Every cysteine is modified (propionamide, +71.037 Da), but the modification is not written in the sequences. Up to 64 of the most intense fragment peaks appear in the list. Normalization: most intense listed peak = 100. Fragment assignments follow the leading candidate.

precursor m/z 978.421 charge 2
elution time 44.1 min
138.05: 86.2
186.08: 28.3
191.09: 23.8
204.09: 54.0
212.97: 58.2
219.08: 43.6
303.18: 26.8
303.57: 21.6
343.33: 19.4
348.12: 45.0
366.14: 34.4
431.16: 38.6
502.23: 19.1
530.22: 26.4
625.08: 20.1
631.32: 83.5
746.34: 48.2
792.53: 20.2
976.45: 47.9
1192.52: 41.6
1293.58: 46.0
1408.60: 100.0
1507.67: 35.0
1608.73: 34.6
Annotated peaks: {"303.18": "y2", "631.32": "y6", "746.34": "y7", "976.45": "y9", "1192.52": "y11", "1293.58": "y12", "1408.60": "y13", "1507.67": "y14", "1608.73": "y15", "219.08": "b2", "348.12": "b3", "431.16": "b4-H2O", "530.22": "b5-H2O", "191.09": "a2"}
Suggested sequence: M(ox)AETVDTSEMVN(deam)GAAEQR
ID confidence: confident, 99%
Modified residues: oxidation on M1 and deamidation on N12
Calculated mass: 1954.8248 Da
Cleavages seen: 10 of 17
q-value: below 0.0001
Species: Bos taurus

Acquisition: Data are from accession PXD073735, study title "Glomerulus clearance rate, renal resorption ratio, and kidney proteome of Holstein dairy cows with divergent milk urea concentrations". The sample derives from Bos taurus. The sample was digested using trypsin. The mass spectrometer used for acquisition was Q Exactive HF.